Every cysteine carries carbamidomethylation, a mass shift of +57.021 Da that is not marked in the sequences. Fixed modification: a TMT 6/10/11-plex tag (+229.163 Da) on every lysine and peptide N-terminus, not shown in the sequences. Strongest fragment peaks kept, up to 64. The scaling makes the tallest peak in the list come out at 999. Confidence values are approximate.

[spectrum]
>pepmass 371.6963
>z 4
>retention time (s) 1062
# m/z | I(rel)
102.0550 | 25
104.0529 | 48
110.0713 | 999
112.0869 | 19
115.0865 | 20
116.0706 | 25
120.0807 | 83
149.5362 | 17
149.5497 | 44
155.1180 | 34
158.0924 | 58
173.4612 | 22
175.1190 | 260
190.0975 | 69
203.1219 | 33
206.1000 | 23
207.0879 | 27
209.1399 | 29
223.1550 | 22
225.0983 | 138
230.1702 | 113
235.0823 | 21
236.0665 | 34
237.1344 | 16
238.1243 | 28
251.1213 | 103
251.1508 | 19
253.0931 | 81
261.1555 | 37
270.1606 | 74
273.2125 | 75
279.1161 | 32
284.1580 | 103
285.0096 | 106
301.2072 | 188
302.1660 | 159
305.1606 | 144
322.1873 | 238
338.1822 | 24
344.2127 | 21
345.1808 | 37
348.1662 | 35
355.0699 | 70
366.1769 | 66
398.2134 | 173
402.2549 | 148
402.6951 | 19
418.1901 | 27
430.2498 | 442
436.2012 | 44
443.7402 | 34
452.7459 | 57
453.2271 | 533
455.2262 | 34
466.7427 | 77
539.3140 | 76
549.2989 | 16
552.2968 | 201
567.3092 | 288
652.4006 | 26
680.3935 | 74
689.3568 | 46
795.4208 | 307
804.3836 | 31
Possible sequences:
#1 AEHLDHVMFR	0.99
Formula: C63[13C]4H103N18[15N]O17S | Calculated mass: 1482.7605 Da | Precursor error: -2.9 ppm | Intensity explained: 83% | Cleavages seen: 9 of 9 | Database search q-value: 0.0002 | Source protein: Phosphoacetylglucosamine mutase (PGM3, O95394) | Residues: 32-41 | Taxon: Homo sapiens | Measured neutral mass: 1482.756 Da | Order not shown by the fragments: none
Ions assigned: immonium H at 110.07 | y3 at 453.23 | b2 at 430.25 | b5 at 795.42 | b3 at 567.31 | y1 at 175.12 | y2 at 322.19 | y4 at 552.30 | b1 at 301.21 | b5++ at 398.21 | a2 at 402.25 | y2-NH3 at 305.16 | int DH-CO at 225.10 | cleaved tag at 230.17 | b3++ at 284.16 | int MF-CO at 251.12 | immonium F at 120.08 | int DH at 253.09 | b6++ at 466.74 | a3 at 539.31 | a1 at 273.21 | b4 at 680.39 | int HLD at 366.18 | y1-NH3 at 158.09 | immonium M at 104.05 | y5 at 689.36 | y3-NH3 at 436.20 | y5++ at 345.18 | int MF at 279.12 | y6 at 804.38 | int HV-CO at 209.14 | a4 at 652.40 | immonium E at 102.06 | int HL-CO at 223.16 | y6++ at 402.70 | immonium R-NH3 at 112.09 | int HL at 251.15 | b3-H2O at 549.30 | int HV at 237.13

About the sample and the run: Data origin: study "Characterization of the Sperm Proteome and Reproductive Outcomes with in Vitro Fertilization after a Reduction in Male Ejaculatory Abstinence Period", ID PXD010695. This sample is of Homo sapiens origin. Recorded for this sample: material: sperm from semen; clinical group: normal. The proteins underwent trypsin digestion. The mass spectrometer used was Orbitrap Fusion, with HCD as the fragmentation method.